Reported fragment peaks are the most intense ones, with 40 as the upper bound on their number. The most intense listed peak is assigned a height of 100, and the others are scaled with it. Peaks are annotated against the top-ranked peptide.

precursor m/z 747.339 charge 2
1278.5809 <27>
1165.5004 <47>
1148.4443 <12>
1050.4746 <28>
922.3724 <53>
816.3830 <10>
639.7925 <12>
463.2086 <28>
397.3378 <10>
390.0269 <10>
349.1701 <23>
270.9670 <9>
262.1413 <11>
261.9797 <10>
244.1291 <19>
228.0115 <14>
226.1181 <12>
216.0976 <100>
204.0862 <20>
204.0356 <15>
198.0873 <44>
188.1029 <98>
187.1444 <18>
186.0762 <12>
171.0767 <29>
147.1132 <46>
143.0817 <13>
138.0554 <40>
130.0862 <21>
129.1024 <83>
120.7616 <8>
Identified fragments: y1-H2O (129.1024) | y1-NH3 (130.0862) | y1 (147.1132) | a2 (188.1029) | b2-H2O (198.0873) | b2 (216.0976) | y2-H2O (244.1291) | y2 (262.1413) | y3 (349.1701) | y4 (463.2086) | y11 2+ (639.7925) | y8 (922.3724) | y9 (1050.4746) | y10 (1165.5004) | y11 (1278.5809)
Match: NTLDKDNTENSDK
Confidence: firm
Other contenders: none found
Mods: none; Matched intensity: 73%; Species: Bacillus subtilis; Observed mass: 1492.663 Da; Residues whose order the peaks leave open: N1-T2, D6-E9

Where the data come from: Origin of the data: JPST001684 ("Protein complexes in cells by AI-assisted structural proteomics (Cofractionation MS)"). Organism(s): Bacillus subtilis subsp. subtilis str. 168. Recorded for this sample: strain: 168. Protease: trypsin. Tandem mass spectra were obtained on Q Exactive.